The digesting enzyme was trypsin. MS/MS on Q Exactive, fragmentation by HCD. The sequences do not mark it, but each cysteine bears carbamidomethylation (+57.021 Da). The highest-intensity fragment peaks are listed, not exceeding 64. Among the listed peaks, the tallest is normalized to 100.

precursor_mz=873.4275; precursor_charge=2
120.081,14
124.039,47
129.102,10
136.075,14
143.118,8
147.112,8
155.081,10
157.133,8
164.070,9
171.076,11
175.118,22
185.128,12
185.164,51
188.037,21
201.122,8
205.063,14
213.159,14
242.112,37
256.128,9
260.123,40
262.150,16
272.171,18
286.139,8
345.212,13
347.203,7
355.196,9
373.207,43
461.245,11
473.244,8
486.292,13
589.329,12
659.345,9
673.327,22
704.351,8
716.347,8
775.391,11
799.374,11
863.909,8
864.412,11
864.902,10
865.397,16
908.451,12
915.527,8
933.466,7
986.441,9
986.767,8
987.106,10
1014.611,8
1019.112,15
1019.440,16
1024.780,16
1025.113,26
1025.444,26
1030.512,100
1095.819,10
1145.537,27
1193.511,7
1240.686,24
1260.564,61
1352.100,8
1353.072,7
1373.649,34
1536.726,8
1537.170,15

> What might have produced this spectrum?
STALLDDPSAADLEATR
Confidence in the match: 99%

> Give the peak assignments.
157.13	int AL-CO
171.08	b2-H2O
175.12	y1
185.13	int AL
242.11	b3-H2O
256.13	int PSA
260.12	b3
345.21	a4
347.20	y3
355.20	b4-H2O
373.21	b4
486.29	b5
589.33	y5
704.35	y6
716.35	b7
775.39	y7
933.47	y9
1030.51	y10
1145.54	y11
1260.56	y12
1373.65	y13

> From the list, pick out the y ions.
y1, y3, y5, y6, y7, y9, y10, y11, y12 and y13.